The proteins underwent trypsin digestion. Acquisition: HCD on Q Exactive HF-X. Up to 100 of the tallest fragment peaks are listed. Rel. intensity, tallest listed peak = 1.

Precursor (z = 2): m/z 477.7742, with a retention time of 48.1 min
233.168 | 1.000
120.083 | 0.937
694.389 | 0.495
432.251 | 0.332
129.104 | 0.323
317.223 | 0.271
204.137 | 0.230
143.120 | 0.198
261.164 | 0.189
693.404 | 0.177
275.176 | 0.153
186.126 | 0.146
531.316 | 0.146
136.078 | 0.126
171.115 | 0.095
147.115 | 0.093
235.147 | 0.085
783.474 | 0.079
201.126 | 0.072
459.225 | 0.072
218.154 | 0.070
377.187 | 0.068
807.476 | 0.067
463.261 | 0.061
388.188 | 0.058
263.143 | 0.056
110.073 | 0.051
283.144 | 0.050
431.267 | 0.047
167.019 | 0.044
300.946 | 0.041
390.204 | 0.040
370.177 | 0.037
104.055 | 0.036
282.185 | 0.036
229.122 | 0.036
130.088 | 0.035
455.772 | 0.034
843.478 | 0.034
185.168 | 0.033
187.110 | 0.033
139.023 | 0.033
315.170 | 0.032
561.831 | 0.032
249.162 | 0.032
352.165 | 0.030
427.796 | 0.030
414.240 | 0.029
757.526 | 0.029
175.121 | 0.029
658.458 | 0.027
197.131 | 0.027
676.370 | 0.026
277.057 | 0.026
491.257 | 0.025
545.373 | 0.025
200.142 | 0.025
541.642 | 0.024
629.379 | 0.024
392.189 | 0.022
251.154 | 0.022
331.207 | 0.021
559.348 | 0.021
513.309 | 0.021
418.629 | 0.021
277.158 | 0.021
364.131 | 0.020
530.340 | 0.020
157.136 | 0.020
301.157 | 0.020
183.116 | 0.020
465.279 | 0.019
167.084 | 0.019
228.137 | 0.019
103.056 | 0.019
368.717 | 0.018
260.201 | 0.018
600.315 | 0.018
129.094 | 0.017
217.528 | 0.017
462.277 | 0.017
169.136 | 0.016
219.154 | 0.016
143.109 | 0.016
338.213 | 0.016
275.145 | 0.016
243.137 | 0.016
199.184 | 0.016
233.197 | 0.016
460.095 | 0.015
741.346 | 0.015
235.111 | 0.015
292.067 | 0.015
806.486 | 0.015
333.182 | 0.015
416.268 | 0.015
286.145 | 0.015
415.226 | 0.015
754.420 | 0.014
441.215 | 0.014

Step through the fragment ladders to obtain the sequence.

A precursor at m/z 477.7742 with charge 2+ means a neutral mass of 953.534 Da.

Reading the y ions from the C-terminus, with water plus a proton (19.018) as the start:
y1 147.115: +128.097 = K
y2 204.137: +57.022 = G
y3 317.223: +113.086 = L/I
y4 432.251: +115.028 = possibly D
y5 531.316: +99.065 = V
y6 694.389: +163.073 = Y
y7 807.476: +113.087 = L/I
Gap between the last y ion and the whole peptide (MH+): 147.07 = F

Sequence with mass gaps: FLYV<115.028>LGK. Any L could be I.

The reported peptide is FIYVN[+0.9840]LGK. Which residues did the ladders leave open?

N[+0.9840] weighs 115.027, for the gap of 115.028.
Total: 953.522 Da calculated, 953.534 Da from the precursor.

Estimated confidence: very strong, 98%
Fragment ions:
233.168	a2
120.083	imm F
694.389	y6
432.251	y4
129.104	y1-H2O
317.223	y3
204.137	y2
143.120	internal-LG-CO
261.164	b2
186.126	y2-H2O
531.316	y5
136.078	imm Y
171.115	internal-LG
147.115	y1
235.147	internal-YV-CO
201.126	internal-N[+0.9840]L-CO
807.476	y7
263.143	internal-YV
229.122	internal-N[+0.9840]L
130.088	y1-NH3
187.110	y2-NH3
249.162	internal-IY-CO
414.240	y4-H2O
491.257	internal-IYVN[+0.9840]
277.158	internal-IY
286.145	internal-N[+0.9840]LG
415.226	y4-NH3